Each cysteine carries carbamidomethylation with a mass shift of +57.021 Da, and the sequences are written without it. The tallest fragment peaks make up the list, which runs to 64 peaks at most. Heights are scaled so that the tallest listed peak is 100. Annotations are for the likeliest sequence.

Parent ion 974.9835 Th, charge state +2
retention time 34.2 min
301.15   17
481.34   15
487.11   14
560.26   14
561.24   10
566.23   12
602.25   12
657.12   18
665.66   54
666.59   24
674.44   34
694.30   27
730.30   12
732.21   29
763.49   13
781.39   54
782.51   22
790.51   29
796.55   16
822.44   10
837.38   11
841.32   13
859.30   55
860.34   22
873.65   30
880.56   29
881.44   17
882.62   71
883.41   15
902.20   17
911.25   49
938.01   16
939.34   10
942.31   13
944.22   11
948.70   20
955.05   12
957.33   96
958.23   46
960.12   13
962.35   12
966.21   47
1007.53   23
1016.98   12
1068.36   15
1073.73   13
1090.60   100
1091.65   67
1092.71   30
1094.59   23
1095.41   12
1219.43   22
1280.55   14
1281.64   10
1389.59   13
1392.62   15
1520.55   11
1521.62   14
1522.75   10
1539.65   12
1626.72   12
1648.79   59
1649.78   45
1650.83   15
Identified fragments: y(3) (301.15), b(4) (487.11), b(5) (602.25), y(12)(2+) (674.44), y(6) (694.30), b(6) (730.30), y(7)-18 (763.49), y(7) (781.39), y(7) isotope (782.51), y(14)(2+) (796.55), b(7)-18 (841.32), b(7) (859.30), b(7) isotope (860.34), y(8) (880.56), y(8) isotope (881.44), b(8)-17 (939.34), precursor-18(2+) (966.21), y(10) (1090.60), y(10) isotope (1091.65), b(12) (1392.62), b(13) (1520.55), b(14) (1648.79), b(14) isotope (1649.78)
Rank 1: (fo)-SLEEDQEPIVSHQKPGK
How sure: 75%
Alternative assignments: S(fo)LEEDQEPIVSHQKPGK 10%
Source protein: Elongin-A (ELOA, Q14241)
Taxon: Homo sapiens
Observed mass: 1947.952 Da

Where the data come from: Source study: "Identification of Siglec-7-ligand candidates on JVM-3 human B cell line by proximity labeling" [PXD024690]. Sample origin: Homo sapiens. Recorded for this sample: strain: JVM-3; material: cells; treatment: Siglec-7(R124A)-Fc binding-deficient control bait; extract: streptavidin pull-down of proximity-biotinylated proteins. Cleaved with trypsin. The instrument in this experiment was LTQ Orbitrap Elite; ions were fragmented by CID. The fragment scans are low resolution (about ±0.5 m/z).